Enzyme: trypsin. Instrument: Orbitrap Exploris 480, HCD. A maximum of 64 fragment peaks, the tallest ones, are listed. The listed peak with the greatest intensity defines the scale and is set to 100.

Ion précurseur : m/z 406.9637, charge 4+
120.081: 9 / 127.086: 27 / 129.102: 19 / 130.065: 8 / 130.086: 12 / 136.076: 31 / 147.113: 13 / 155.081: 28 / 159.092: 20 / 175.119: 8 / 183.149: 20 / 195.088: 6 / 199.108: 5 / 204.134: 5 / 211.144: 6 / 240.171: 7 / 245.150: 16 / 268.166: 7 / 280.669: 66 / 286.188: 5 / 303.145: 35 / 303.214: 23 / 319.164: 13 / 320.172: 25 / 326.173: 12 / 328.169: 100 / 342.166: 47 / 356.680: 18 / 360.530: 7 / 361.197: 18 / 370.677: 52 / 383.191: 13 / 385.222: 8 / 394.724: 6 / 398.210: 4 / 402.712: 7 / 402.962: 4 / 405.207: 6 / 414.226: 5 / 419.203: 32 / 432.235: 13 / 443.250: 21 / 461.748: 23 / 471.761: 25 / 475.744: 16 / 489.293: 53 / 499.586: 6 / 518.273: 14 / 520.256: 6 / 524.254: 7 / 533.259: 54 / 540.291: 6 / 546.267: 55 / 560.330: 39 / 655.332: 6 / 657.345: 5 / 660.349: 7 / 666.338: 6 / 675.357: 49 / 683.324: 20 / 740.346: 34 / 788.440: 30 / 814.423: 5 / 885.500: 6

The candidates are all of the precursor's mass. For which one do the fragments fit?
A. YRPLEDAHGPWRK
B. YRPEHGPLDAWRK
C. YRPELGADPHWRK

(B)
Matches (b and y ions) = 7 for A, 23 for B and 8 for C.

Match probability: 99%
Peak annotations: 280.669 (y4++) | 546.267 (b4) | 533.259 (b9++) | 489.293 (y3) | 370.677 (b6++) | 675.357 (y5) | 342.166 (b5++) | 560.330 (y4) | 303.145 (b2-NH3) | 740.346 (b6) | 419.203 (b7++) | 136.076 (immonium Y) | 788.440 (y6) | 155.081 (int. GP) | 127.086 (int. GP-CO) | 320.172 (b2) | 471.761 (y8++) | 303.214 (y2) | 443.250 (y7++) | 683.324 (b5) | 183.149 (int. PL-CO) | 159.092 (immonium W) | 129.102 (y1-H2O) | 245.150 (y3++) | 475.744 (b8++) | 518.273 (a4) | 383.191 (int. GPLD) | 147.113 (y1) | 326.173 (int. PLD) | 130.086 (y1-NH3) | 402.712 (precursor-NH3++++) | 268.166 (int. GPL) | 524.254 (b9-H2O++) | 360.530 (y9+++) | 195.088 (int. HG) | 394.724 (y6++) | 211.144 (int. PL) | 885.500 (y7) | 655.332 (a5) | 540.291 (y9++) | 414.226 (int. AWR) | 286.188 (y2-NH3) | 657.345 (y5-H2O) | 402.962 (precursor-NH3++++ isotope)